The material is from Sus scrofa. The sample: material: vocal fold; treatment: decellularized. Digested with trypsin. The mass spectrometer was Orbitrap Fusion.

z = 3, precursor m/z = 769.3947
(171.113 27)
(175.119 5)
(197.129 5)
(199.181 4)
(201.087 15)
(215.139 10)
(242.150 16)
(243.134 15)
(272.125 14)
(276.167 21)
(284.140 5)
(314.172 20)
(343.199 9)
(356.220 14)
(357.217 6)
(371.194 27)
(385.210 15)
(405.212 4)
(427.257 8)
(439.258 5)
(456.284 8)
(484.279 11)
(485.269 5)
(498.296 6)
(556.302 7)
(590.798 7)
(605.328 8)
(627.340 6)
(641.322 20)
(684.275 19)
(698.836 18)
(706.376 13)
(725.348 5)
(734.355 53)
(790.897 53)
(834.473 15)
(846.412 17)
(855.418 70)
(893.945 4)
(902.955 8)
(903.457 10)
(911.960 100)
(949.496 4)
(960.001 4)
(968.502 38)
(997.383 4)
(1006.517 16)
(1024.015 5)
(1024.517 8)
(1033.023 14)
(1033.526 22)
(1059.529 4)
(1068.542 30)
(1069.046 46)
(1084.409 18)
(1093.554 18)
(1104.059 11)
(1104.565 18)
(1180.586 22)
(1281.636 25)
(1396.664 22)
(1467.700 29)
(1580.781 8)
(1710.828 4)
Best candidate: VAAEILEIADTSSGDKTSLETR
Estimated probability: 0.99
Calculated monoisotopic mass: 2305.1649 Da
Precursor error: -1.1 ppm
Matched intensity: 90%
Measured neutral mass: 2305.162 Da
Residues the ladder does not order: S18-L19
Assignments: {"171.113": "b(2)", "175.119": "y(1)", "201.087": "int AE", "215.139": "int EI-CO", "242.150": "b(3)", "243.134": "int EI", "272.125": "int AAE", "276.167": "y(2)", "314.172": "int AEI", "343.199": "a(4)", "356.220": "int EIL", "371.194": "b(4)", "385.210": "int AAEI", "405.212": "y(3)", "427.257": "int AEIL", "456.284": "a(5)", "484.279": "b(5)", "590.798": "y(11)^2+", "605.328": "y(5)", "641.322": "y(12)^2+", "698.836": "y(13)^2+", "706.376": "y(6)", "725.348": "y(14)-H2O^2+", "734.355": "y(14)^2+", "790.897": "y(15)^2+", "834.473": "y(7)", "846.412": "y(16)-H2O^2+", "855.418": "y(16)^2+", "902.955": "y(17)-H2O^2+", "903.457": "y(17)-H2O^2+ isotope", "911.960": "y(17)^2+", "949.496": "y(8)", "968.502": "y(18)^2+", "1006.517": "y(9)", "1024.015": "y(19)-H2O^2+", "1024.517": "y(19)-NH3^2+", "1033.023": "y(19)^2+", "1033.526": "y(19)^2+ isotope", "1059.529": "y(20)-H2O^2+", "1068.542": "y(20)^2+", "1069.046": "y(20)^2+ isotope", "1093.554": "y(10)", "1104.059": "y(21)^2+", "1104.565": "y(21)^2+ isotope", "1180.586": "y(11)", "1281.636": "y(12)", "1396.664": "y(13)", "1467.700": "y(14)", "1580.781": "y(15)"}